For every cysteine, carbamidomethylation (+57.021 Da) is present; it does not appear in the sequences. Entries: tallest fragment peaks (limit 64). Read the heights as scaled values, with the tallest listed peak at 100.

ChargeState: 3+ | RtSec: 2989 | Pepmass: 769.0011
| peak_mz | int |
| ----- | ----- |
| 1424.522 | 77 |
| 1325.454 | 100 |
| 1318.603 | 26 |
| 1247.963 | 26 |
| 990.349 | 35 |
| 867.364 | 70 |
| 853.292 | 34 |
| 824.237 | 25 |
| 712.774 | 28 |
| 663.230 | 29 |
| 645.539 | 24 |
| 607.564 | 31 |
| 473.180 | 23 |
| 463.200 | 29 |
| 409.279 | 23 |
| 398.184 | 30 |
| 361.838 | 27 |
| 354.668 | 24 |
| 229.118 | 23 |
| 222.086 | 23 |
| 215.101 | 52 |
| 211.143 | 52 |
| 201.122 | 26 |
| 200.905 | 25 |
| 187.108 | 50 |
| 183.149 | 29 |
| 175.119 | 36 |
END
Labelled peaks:
| m/z | ion |
|---|---|
| 175.119 | y1 |
| 463.200 | y3 |
| 853.292 | y6 |
| 990.349 | y7 |
| 1325.454 | y10 |
| 663.230 | y10++ |
| 1424.522 | y11 |
| 712.774 | y11++ |
| 867.364 | y14++ |
| 215.101 | b2 |
| 187.108 | a2 |
| 183.149 | PL-CO internal |
| 201.122 | VE-CO internal |
| 211.143 | PL internal |
| 229.118 | VE internal |
| 409.279 | PLVV internal |
Matches:
  VDVEEPLVVGYDHCDDCQR: 90%
Elemental formula: C95H145N27O36S2
Mass error: +1.2 ppm
Intensity explained: 71%
Cleavages seen: 8 of 18
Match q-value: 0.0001
Protein match: CENP-V/GFA domain-containing protein (ASPBRDRAFT_131017, A0A1L9UD32)
Location: 16-34
Taxon: Aspergillus brasiliensis
Neutral mass: 2303.981 Da
Stretches of unproven order: V1-D2, V3-E5, P6-V8, G10-D12, C14-D16, C17-Q18

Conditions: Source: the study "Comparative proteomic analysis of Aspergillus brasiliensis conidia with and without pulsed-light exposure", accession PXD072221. Sample from Aspergillus brasiliensis CBS 101740. The sample: strain: CBS 101740; material: conidia; treatment: pulsed light; dose: 1.24 J/cm2. The proteins were cleaved with trypsin. MS used: Q Exactive HF.